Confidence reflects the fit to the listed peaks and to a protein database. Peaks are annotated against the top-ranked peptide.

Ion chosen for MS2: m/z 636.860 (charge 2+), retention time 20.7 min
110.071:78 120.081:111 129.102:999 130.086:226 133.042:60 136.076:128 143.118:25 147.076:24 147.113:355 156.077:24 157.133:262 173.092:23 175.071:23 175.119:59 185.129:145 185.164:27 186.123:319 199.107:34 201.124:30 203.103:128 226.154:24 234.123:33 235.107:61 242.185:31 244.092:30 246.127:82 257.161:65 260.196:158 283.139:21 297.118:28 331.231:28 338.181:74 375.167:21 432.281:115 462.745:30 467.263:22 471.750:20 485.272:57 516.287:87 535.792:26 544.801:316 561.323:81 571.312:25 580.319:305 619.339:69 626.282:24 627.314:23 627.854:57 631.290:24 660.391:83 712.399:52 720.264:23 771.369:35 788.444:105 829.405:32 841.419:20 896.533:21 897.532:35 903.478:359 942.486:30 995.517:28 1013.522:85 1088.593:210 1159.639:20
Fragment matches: 147.11 -> y1 | 260.20 -> y2 | 331.23 -> y3 | 432.28 -> y4 | 561.32 -> y5 | 660.39 -> y6 | 788.44 -> y7 | 903.48 -> y8 | 516.29 -> y9 2+ | 1088.59 -> y10 | 544.80 -> y10 2+ | 1159.64 -> y11 | 580.32 -> y11 2+ | 185.13 -> b2 | 485.27 -> b5 | 712.40 -> b7 | 942.49 -> b9 | 471.75 -> b9 2+ | 1013.52 -> b10 | 129.10 -> y1-H2O | 130.09 -> y1-NH3 | 242.19 -> y2-H2O | 535.79 -> y10-H2O 2+ | 571.31 -> y11-H2O 2+ | 467.26 -> b5-H2O | 462.75 -> b9-H2O 2+ | 995.52 -> b10-H2O | 157.13 -> a2 | 627.85 -> precursor-H2O 2+ | 173.09 -> internal TA | 186.12 -> internal GK | 244.09 -> internal DQ | 257.16 -> internal AGK
Peptide matches:
* LAGKDQVETALK (confidence 99%)
Modifications: none
Elemental formula: C55H97N15O19
Matched intensity: 77%
Bond coverage: 11 of 11
Species: Homo sapiens
Residues whose order the peaks leave open: none

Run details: The sample is from Homo sapiens. Fragmentation type: HCD.